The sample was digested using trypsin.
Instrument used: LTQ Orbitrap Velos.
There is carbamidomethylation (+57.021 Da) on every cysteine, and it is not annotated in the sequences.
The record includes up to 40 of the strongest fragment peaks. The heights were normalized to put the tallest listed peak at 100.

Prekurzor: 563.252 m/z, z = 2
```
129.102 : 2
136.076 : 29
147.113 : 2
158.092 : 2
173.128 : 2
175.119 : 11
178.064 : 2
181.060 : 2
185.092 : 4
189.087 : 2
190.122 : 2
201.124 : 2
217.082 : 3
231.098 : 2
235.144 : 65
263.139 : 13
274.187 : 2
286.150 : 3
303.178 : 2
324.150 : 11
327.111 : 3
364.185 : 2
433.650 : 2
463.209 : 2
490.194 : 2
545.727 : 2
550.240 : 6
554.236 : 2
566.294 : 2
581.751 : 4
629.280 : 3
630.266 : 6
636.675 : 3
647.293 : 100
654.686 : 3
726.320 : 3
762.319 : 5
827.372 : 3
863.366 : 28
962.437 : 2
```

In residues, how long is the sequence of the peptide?
9 amino acid residues.

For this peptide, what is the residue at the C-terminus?
Arginine, written R.

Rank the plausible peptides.
YVTDPSCQR (confident, 99%)

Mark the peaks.
y5 (647.293) | a2 (235.144) | immonium Y (136.076) | y7 (863.366) | b2 (263.139) | y5++ (324.150) | y1 (175.119) | y5-NH3 (630.266) | y4 (550.240) | y6 (762.319) | int(PS) (185.092) | y5-H2O (629.280) | y2-NH3 (286.150) | int(TD) (217.082) | y1-NH3 (158.092) | y3 (463.209) | y8 (962.437) | int(VT-CO) (173.128) | int(VT) (201.124) | y2 (303.178) | int(TD-CO) (189.087) | b3 (364.185)

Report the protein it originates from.
Uncharacterized protein (MGAL_10B047514, A0A8B6HU39), residues 519 to 527 (other genes whose proteins hold it: 7).

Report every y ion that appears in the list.
y1, y2, y3, y4, y5, y6, y7 and y8.

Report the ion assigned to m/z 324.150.
It is y5++ at m/z 324.150: the last 5 residues (PSCQR), charge 2+.

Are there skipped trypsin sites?
None.